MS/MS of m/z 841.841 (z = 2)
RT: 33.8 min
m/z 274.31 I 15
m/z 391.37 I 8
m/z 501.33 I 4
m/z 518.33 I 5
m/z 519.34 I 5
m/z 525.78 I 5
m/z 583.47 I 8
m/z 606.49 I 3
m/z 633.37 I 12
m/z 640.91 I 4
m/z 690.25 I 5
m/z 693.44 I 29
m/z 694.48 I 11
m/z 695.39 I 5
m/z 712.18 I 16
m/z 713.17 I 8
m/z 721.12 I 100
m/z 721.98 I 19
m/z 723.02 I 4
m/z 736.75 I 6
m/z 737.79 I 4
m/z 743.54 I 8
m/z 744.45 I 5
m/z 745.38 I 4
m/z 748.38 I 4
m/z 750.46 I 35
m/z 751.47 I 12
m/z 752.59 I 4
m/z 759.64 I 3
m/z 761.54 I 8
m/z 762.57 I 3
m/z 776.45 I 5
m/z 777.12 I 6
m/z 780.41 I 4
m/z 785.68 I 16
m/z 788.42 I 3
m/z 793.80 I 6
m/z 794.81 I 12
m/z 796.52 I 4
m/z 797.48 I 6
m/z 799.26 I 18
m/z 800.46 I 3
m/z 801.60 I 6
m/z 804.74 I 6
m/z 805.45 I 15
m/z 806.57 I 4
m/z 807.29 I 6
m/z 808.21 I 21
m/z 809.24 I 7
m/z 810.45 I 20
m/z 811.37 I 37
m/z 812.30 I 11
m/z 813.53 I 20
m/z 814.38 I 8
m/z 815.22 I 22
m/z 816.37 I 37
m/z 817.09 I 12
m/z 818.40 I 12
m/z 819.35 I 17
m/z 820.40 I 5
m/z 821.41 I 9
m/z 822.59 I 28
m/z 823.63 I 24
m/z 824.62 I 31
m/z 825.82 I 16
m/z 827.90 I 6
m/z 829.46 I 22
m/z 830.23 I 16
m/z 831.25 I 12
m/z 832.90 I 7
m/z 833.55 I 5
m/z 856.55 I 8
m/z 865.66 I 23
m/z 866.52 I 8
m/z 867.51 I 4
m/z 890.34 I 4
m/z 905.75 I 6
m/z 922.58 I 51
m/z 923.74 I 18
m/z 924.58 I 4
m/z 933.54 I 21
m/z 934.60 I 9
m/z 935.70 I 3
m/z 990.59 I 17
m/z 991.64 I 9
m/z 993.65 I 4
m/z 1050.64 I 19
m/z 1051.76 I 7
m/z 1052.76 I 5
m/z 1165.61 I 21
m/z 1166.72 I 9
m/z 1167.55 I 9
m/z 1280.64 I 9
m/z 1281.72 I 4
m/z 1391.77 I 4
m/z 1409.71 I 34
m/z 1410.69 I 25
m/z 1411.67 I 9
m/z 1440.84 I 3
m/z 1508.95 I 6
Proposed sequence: IEC(cam)DDKGDGSC(cam)D(cam)VR, strong
Mods: carbamidomethylation on C3, carbamidomethylation on C11 and carbamidomethylation on D12; Chemical formula: C63H103N21O29S2; Monoisotopic mass: 1681.6672 Da; Share of listed intensity explained: 44%; Bonds covered: 11 of 13; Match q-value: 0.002; Observed mass: 1681.667 Da; Residues the ladder does not order: C11-D12, V13-R14
Fragment ions:
  274.31 y2
  501.33 b4-NH3
  518.33 b4
  583.47 y10 2+
  606.49 y4
  633.37 b5
  640.91 y11 2+
  693.44 y5
  694.48 y5 isotope
  721.12 y12 2+
  743.54 b6-H2O
  750.46 y6
  751.47 y6 isotope
  761.54 b6
  762.57 b6 isotope
  785.68 y13 2+
  801.60 b7-NH3
  818.40 b7
  922.58 y8
  923.74 y8 isotope
  933.54 b8
  934.60 b8 isotope
  990.59 b9
  991.64 b9 isotope
  1050.64 y9
  1051.76 y9 isotope
  1165.61 y10
  1166.72 y10 isotope
  1280.64 y11
  1281.72 y11 isotope
  1391.77 b12-H2O
  1409.71 b12
  1410.69 b12 isotope
  1440.84 y12

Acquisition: The sample was obtained from Homo sapiens. 100 µg protein extract separated on 10% SDS-PAGE; each lane cut into 22 bands, in-gel trypsin digestion; label-free LC-MS/MS on LTQ or LTQ Orbitrap Velos. Conditions of this sample: material: carotid atherosclerotic plaque tissue; clinical group: carotid atherosclerosis; method: SDS-PAGE in-gel tryptic digest, label-free LC-MS/MS; fraction: gel band 1. Proteolytic enzyme: trypsin. The fragmentation method was CID. MS2 resolution: low (0.5 m/z tolerance).